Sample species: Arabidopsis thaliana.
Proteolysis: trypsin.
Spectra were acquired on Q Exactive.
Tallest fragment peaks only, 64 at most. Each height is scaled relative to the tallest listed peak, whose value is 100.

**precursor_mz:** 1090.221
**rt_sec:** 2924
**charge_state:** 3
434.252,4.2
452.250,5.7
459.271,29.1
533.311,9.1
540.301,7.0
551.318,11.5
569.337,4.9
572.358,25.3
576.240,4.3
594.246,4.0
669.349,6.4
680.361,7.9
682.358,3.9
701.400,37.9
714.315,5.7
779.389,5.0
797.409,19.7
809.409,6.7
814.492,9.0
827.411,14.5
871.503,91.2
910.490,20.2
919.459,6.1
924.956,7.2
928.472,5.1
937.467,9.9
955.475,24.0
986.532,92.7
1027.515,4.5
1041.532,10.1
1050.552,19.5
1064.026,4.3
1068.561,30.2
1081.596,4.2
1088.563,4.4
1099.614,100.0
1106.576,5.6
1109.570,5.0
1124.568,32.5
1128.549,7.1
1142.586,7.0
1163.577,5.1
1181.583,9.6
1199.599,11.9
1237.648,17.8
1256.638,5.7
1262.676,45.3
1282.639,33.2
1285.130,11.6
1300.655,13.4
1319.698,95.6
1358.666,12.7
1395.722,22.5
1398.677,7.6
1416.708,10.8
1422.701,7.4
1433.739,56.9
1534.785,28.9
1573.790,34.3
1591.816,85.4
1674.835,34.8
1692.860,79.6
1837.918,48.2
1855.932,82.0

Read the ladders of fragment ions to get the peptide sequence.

At charge 3+, a precursor m/z of 1090.221 gives a neutral mass of 3267.641 Da.

y series, C-terminal end first, starting from the mass of water plus a proton (19.018):
y? 459.271: +440.253 = a gap (residues unknown)
y? 572.358: +113.087 = L/I
y? 701.400: +129.042 = E
y? 814.492: +113.092 = L/I
y? 871.503: +57.011 = G
y? 986.532: +115.029 = D
y? 1099.614: +113.082 = L/I
y? 1262.676: +163.062 = Y
y? 1319.698: +57.022 = G
y? 1433.739: +114.041 = N
y? 1534.785: +101.046 = T
y? 1591.816: +57.031 = G
y? 1692.860: +101.044 = T
y? 1855.932: +163.072 = Y
Difference between MH+ and the last y ion: 1412.72 = a gap (residues unknown)

In the b series, reading runs from the N-terminus and begins at a proton (1.007):
b? 569.337: +568.330 = a gap (residues unknown)
b? 827.411: +258.074 = tentatively E + E
b? 955.475: +128.064 = Q
b? 1068.561: +113.086 = L/I
b? 1199.599: +131.038 = M
b? 1300.655: +101.056 = T

From b 1300.655, y 1855.932 and the neutral mass: 113.07 = L/I

So far the sequence reads (568.330 Da)(258.074 Da)QLMTLYTGTNGYLDGLEL(440.253 Da), with masses in place of the unread parts. L = Leu or Ile.

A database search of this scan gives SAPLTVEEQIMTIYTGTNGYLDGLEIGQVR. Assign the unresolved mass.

- SAPLTV: calculated 568.322, observed 568.330
- EE: calculated 258.085, observed 258.074
- GQVR: calculated 440.250, observed 440.253
Whole peptide: calculated 3267.633 Da, measured 3267.641.

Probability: 0.99
Matched peaks: b5-H2O = 452.250, y4 = 459.271, PLTVE internal = 540.301, b6-H2O = 551.318, b6 = 569.337, y5 = 572.358, PLTVEE internal = 669.349, b7-H2O = 680.361, y6 = 701.400, b8-H2O = 809.409, y7 = 814.492, b8 = 827.411, y8 = 871.503, y17-H2O^2+ = 919.459, y17^2+ = 928.472, b9-H2O = 937.467, b9 = 955.475, y9 = 986.532, b10-H2O = 1050.552, b10 = 1068.561, y10-H2O = 1081.596, y10 = 1099.614, b11-H2O = 1181.583, b11 = 1199.599, y11 = 1262.676, b12-H2O = 1282.639, b12 = 1300.655, y12 = 1319.698, b13-H2O = 1395.722, y13-NH3 = 1416.708, y13 = 1433.739, y14 = 1534.785, y15-H2O = 1573.790, y15 = 1591.816, y16-H2O = 1674.835, y16 = 1692.860, y17-H2O = 1837.918, y17 = 1855.932